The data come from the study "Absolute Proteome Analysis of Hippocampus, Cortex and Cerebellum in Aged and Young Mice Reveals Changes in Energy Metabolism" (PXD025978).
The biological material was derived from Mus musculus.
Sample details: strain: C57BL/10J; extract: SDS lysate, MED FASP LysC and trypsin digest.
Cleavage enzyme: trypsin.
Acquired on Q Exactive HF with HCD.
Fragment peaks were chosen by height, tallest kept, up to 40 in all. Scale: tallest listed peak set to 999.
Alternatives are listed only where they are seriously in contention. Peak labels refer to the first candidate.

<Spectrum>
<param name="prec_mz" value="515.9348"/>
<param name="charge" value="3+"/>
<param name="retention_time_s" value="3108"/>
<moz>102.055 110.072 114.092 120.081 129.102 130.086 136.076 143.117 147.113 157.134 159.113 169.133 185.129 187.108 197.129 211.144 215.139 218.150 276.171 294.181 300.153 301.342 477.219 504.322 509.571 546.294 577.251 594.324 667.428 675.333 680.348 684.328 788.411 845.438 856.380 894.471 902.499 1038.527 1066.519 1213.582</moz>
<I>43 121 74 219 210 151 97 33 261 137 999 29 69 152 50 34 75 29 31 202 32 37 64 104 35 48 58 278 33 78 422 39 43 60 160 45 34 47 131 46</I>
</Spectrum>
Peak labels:
147.11 y1
294.18 y2
504.32 y4
902.50 y8
594.32 y10^2+
680.35 y12^2+
187.11 b2
129.10 y1-H2O
130.09 y1-NH3
276.17 y2-H2O
788.41 y7-NH3
159.11 a2
211.14 int. PL
102.06 immonium E
120.08 immonium F
Call: SVGDERPATEPLFK
Confidence: 90%
Alternative assignments: none found
Elemental formula: C68H108N18O23 | Precursor mass error: -0.6 ppm | Intensity explained: 66% | Bond coverage: 6 of 13 | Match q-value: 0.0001 | Measured neutral mass: 1544.783 Da | Order not fixed by the main ion series: S1-V2, G3-D4, E5-R6, P7-E10, P11-L12